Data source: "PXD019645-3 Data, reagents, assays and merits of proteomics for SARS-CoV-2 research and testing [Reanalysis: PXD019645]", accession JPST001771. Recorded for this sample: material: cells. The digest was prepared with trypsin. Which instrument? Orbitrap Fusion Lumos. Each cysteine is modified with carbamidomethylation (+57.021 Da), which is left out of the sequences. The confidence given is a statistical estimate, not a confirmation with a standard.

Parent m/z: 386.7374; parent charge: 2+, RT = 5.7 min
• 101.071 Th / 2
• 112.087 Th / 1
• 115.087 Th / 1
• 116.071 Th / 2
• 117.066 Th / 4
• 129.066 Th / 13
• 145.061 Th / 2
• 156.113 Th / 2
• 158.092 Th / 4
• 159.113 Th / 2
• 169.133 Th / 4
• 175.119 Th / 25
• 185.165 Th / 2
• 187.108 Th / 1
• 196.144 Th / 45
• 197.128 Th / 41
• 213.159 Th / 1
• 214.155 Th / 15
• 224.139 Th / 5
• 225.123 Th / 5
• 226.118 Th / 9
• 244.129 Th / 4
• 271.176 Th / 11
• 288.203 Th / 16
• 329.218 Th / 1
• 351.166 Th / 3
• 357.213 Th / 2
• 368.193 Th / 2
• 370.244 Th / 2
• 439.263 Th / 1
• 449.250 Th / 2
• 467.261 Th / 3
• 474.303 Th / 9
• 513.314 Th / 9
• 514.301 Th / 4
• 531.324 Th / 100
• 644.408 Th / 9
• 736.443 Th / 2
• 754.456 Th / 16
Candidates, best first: {"QIGSVIR": "secure"}
PTMs: none
Calculated mass: 771.4603 Da
Precursor mass error: -0.1 ppm
Share of listed intensity explained: 65%
Measured neutral mass: 771.460 Da
Matched peaks:
m/z 101.071: a1
m/z 112.087: imm. R-NH3
m/z 117.066: internal-GS-CO
m/z 145.061: internal-GS
m/z 158.092: y1-NH3
m/z 159.113: internal-SV-CO
m/z 175.119: y1
m/z 185.165: internal-VI-CO
m/z 187.108: internal-SV
m/z 213.159: internal-VI
m/z 214.155: a2
m/z 224.139: b2-H2O
m/z 225.123: b2-NH3
m/z 226.118: internal-GSV-H2O
m/z 244.129: internal-GSV
m/z 271.176: a3
m/z 288.203: y2
m/z 357.213: internal-IGSV
m/z 368.193: b4-H2O
m/z 370.244: y3-NH3
m/z 467.261: b5-H2O
m/z 474.303: y4
m/z 513.314: y5-H2O
m/z 514.301: y5-NH3
m/z 531.324: y5
m/z 644.408: y6